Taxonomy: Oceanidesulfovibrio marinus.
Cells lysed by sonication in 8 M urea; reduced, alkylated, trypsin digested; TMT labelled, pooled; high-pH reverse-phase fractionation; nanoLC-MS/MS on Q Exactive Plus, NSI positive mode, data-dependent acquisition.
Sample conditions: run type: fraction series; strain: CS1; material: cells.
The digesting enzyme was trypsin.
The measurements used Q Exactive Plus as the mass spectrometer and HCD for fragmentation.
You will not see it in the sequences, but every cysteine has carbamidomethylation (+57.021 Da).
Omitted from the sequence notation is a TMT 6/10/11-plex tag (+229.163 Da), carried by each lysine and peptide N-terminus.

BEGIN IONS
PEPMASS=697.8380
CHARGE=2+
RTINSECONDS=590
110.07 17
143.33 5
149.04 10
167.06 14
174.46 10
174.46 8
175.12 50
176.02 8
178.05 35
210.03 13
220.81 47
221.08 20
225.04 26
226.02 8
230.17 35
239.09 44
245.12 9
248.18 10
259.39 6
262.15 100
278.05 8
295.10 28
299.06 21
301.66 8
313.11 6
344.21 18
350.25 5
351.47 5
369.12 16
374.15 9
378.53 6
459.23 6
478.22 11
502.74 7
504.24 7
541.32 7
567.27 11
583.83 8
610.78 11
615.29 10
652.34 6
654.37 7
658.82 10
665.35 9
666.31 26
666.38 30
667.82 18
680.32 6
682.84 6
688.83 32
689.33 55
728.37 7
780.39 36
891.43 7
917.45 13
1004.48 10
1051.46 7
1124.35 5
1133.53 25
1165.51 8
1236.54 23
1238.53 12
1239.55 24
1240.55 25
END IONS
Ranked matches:
#1 NCYLHSESR: 0.99
Modified residues: only the fixed ones | Elemental formula: C55[13C]4H92N17[15N]O19S | Explained intensity: 44% | Backbone bonds with an ion: 8 of 8 | Residues the ladder does not order: none
Peaks accounted for: 110.07: H immonium | 175.12: y1 | 230.17: tag ion | 245.12: y2-NH3 | 262.15: y2 | 344.21: b1 | 459.23: b5^2+ | 478.22: y4 | 502.74: b6^2+ | 504.24: b2 | 567.27: b7^2+ | 610.78: b8^2+ | 615.29: y5 | 688.83: parent-H2O^2+ | 689.33: parent-NH3^2+ | 728.37: y6 | 780.39: b4 | 891.43: y7 | 917.45: b5 | 1004.48: b6 | 1051.46: y8 | 1133.53: b7